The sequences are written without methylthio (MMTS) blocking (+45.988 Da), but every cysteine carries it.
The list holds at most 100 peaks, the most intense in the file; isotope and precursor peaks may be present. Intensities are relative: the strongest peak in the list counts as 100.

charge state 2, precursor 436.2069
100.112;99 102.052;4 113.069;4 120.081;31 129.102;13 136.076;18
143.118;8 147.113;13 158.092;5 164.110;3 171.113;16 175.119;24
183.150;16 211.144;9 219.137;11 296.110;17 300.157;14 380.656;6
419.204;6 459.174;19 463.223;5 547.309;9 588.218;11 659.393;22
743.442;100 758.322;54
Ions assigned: 129.102 [y(1)-H2O], 136.076 [Y immonium], 143.118 [a(2)], 147.113 [y(1)], 171.113 [b(2)], 296.110 [y(2)], 300.157 [internal-GLE], 459.174 [y(3)], 463.223 [internal-GLEY], 588.218 [y(4)], 758.322 [y(6)]
Hits: {"IGLEYCK": 0.99}
Modified residues: only the fixed ones | Mass error: +1.5 ppm | Share of listed intensity explained: 35% | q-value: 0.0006 | Observed mass: 870.399 Da | Stretches of unproven order: none

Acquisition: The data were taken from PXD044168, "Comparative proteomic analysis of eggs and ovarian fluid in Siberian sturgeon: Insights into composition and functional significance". Organism: Acipenser baerii. Comparative proteomic study of eggs and ovarian fluid collected from the same five hormonally stimulated Siberian sturgeon females in the spawning season. The aim was to characterise the protein composition of both materials and identify differentially abundant proteins and their functions. Digested with trypsin. The instrument was Orbitrap Exploris 480.